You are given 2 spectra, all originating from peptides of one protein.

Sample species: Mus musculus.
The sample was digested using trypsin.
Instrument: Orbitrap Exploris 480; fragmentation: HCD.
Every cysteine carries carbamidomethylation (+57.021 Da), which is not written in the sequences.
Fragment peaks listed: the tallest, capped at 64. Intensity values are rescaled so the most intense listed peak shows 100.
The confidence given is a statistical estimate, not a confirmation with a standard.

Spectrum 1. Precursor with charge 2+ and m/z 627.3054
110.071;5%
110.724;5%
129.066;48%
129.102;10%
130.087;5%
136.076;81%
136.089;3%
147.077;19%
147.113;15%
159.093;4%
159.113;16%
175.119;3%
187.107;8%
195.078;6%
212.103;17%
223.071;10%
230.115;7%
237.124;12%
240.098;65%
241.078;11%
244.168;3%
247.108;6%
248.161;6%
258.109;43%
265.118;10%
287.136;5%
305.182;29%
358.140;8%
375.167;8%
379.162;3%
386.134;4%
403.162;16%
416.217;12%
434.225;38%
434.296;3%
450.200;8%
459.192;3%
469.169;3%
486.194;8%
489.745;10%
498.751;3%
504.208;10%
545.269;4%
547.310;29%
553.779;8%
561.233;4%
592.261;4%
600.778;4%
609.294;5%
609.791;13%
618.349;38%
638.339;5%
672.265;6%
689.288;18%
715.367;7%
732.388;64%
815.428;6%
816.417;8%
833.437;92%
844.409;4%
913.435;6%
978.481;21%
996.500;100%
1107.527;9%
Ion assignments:
- y1 +K, 147.113
- y2 +T, 248.161
- y3 +G, 305.182
- y4 +E, 434.225
- y5 +I, 547.310
- y6 +A, 618.349
- y7 +N, 732.388
- y8 +T, 833.437
- y9 +Y, 996.500
- y9(2+), 498.751
- b2 +EQ, 258.109
- y1-18, 129.102
- y1-17, 130.087
- y4-18, 416.217
- y7-17, 715.367
- y8-18, 815.428
- y8-17, 816.417
- y9-18, 978.481
- y9-18(2+), 489.745
- y10-17, 1107.527
- y10-18(2+), 553.779
- b2-18, 240.098
- b3-18, 403.162
- b4-18, 504.208
- b6-18, 689.288
- a2, 230.115
- internal-YT-28, 237.124
- internal-YT-18, 247.108
- internal-YT, 265.118
- internal-TNA, 287.136
- internal-YTN, 379.162
- internal-YTNA, 450.200
- imm Y, 136.076
Peptide: EQYTNAIEGTK, 99%

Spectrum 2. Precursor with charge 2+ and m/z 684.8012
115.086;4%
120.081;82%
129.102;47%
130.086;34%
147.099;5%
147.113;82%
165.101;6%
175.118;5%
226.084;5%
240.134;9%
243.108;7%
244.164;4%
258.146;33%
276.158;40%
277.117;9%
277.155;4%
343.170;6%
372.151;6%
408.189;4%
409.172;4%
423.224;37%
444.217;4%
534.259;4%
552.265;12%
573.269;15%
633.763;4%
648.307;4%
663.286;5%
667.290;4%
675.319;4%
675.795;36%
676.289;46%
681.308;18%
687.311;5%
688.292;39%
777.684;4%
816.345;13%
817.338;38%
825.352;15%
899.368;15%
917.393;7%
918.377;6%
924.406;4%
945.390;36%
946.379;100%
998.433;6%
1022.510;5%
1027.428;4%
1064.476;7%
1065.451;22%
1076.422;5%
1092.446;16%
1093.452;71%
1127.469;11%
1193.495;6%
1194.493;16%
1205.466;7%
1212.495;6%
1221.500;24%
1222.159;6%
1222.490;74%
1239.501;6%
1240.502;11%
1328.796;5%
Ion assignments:
- y1 +K, 147.113
- y2 +E, 276.158
- y3 +F, 423.224
- y4 +E, 552.265
- y5 +E, 681.308
- y10, 1212.495
- b3 +RGE, 343.170
- b4 +T, 444.217
- b5 +E, 573.269
- b6 +N[+0.9840], 688.292
- b7 +E, 817.338
- b7(2+), 409.172
- b8 +E, 946.379
- b9 +F, 1093.452
- b10 +E, 1222.490
- y1-18, 129.102
- y1-17, 130.086
- y2-18, 258.146
- y4-18, 534.259
- y10-18, 1194.493
- b9-17, 1076.422
- b10-17, 1205.466
- a8, 918.377
- a9, 1065.451
- prec-18(2+), 675.795
- prec-17(2+), 676.289
- internal-EF, 277.117
- imm F, 120.081
Peptide: RGETEN[+0.9840]EEFEK, 99%

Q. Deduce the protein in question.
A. Caldesmon 1 (Cald1, E9QA15).

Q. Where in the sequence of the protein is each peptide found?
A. RGETENEEFEK (519-529), EQYTNAIEGTK (655-665).

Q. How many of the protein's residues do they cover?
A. The protein has 768 residues and they cover 22 of them (3%).